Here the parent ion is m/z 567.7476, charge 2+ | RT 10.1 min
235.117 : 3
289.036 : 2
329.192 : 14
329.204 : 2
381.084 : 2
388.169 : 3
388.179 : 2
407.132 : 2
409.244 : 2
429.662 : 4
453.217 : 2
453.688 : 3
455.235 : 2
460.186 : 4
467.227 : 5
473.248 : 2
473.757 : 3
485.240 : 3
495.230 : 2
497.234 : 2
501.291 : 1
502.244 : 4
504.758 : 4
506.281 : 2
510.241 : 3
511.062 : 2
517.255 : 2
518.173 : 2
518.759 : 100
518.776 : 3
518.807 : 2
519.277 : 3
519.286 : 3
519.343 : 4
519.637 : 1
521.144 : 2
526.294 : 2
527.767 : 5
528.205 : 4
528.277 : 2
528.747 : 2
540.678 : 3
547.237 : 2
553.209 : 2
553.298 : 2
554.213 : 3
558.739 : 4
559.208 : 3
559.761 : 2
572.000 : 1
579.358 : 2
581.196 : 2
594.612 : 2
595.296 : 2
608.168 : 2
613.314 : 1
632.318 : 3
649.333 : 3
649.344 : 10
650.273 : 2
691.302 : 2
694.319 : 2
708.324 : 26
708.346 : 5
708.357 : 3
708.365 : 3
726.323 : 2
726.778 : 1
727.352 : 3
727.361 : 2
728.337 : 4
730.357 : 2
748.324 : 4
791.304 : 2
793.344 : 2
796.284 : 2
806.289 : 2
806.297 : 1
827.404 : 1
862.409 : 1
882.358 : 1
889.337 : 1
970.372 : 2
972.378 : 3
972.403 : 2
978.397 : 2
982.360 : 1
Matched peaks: 329.192 -> y3, 388.179 -> b3, 455.235 -> y5-H3PO4, 467.227 -> b4-H2O, 518.759 -> precursor-H3PO4(2+), 553.209 -> y5, 558.739 -> precursor-H2O(2+), 649.344 -> y7-H3PO4, 650.273 -> y6, 708.324 -> b7-H3PO4, 806.297 -> b7, 862.409 -> b9-H3PO4
Candidate: AC(+57.02)RPPGS(+79.97)PGR
Assignment confidence: high
Other candidates: -
Precursor mass error: +0.5 ppm; Share of listed intensity explained: 48%; Precursor neutral mass: 1133.481 Da; Residues whose order the peaks leave open: A1-R3, G6-S7, P8-R10

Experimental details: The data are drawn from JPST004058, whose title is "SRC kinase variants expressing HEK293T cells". The specimen is from Homo sapiens. Recorded for this sample: strain: HEK293T; material: cell lysate; extract: TiO2 phosphopeptide enrichment. Digestion of the proteins employed trypsin.